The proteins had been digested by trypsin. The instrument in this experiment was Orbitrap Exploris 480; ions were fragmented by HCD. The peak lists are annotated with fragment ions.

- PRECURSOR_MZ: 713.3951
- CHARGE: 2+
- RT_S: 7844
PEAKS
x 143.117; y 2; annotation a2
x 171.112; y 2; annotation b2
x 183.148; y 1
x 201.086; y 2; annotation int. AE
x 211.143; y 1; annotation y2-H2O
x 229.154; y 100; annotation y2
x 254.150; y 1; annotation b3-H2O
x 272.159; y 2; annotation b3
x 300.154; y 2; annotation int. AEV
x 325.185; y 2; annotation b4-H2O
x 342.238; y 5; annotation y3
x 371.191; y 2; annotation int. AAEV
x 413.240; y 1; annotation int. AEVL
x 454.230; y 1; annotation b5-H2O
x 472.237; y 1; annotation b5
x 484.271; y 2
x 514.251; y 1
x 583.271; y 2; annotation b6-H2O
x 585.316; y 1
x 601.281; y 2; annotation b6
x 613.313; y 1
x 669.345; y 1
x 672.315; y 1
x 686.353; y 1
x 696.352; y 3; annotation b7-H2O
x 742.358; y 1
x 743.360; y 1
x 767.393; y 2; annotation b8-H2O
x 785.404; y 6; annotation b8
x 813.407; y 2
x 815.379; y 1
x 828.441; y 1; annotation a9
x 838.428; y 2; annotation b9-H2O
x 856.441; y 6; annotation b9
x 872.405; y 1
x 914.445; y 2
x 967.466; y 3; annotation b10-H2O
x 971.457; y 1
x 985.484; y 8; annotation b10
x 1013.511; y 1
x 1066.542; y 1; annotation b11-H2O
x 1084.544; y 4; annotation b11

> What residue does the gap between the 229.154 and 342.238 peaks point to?
The step is 113.084; leucine or isoleucine (L/I) has residue mass 113.084 and matches it.

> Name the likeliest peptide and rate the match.
1. GLTAEELAAEVLPL (confidence 0.99)

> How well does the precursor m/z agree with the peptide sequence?
The theoretical m/z is 713.3954, which gives an error of -0.4 ppm.

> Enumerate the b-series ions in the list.
b2, b3, b5, b6, b8, b9, b10 and b11.

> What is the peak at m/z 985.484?
At m/z 985.484 the ion is b10, which denotes the first 10 residues (GLTAEELAAE), charge 1+.

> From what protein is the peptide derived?
Bifunctional NAD(P)H-hydrate repair enzyme (nnrE, Q1MGN5, Rhizobium johnstonii), residues 477 to 490 (other genes whose proteins hold it: 3).